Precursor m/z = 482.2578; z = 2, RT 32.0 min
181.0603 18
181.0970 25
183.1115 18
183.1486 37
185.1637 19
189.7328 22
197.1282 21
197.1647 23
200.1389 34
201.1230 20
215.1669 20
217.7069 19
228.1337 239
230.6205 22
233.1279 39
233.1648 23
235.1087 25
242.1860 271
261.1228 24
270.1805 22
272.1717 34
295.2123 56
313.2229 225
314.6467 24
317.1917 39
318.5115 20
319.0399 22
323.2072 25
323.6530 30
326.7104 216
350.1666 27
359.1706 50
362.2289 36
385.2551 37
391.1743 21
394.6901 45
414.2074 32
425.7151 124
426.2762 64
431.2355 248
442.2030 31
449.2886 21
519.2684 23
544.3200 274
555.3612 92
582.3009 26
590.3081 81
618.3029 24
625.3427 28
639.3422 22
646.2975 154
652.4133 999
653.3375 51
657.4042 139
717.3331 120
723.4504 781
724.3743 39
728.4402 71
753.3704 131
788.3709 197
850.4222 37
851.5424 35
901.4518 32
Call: LPYAC(cam)AIR, very likely
Mods: carbamidomethylation on C5
Elemental formula: C43H70N12O11S
Theoretical neutral mass: 962.5008 Da
Share of listed intensity explained: 8%
Backbone bonds with an ion: 4 of 7
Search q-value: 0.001
Species: Chaetomium thermophilum
Precursor neutral mass: 962.501 Da
Fragment assignments: {"183.1486": "a_2+", "425.7151": "y_7++", "519.2684": "y_4+", "590.3081": "y_5+", "753.3704": "y_6+", "850.4222": "y_7+"}

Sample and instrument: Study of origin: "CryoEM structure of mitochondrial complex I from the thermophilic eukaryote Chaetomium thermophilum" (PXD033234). The sample under study is from Thermochaetoides thermophila. Mitochondrial complex I was purified from the thermophilic fungus Chaetomium thermophilum for a cryo-EM structure study. A single proteomic run checks the protein composition of the purified complex. Sample conditions: material: purified mitochondrial complex I. The peptides result from digestion with trypsin. How were the spectra acquired? On Orbitrap Fusion Lumos, using HCD.